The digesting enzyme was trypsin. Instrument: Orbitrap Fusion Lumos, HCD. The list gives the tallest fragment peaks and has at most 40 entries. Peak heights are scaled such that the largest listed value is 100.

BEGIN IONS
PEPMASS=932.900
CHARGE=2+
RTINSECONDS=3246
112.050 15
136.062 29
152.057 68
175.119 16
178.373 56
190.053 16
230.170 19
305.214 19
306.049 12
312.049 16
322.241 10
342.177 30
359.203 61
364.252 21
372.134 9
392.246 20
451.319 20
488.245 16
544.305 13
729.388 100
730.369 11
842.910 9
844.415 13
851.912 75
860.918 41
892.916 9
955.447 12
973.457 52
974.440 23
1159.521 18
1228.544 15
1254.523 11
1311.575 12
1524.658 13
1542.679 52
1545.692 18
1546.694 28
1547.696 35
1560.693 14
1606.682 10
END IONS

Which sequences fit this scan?
(tmtpro)-SM(ox)S(ph)ADEDLQEPSR (prob. 0.99)

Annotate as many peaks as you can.
y1 175.119
cleaved tag 305.214
y3-NH3 342.177
y3 359.203
a1 364.252
b1 392.246
y4 488.245
y6 729.388
y7 844.415
y8-H2O 955.447
y8 973.457
y10 1159.521
y11-H3PO4 1228.544

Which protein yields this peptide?
Negative elongation factor E (Nelfe, P19426), residues 113 to 125.

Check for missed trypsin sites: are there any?
Missed cleavages: none.

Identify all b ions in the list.
b1.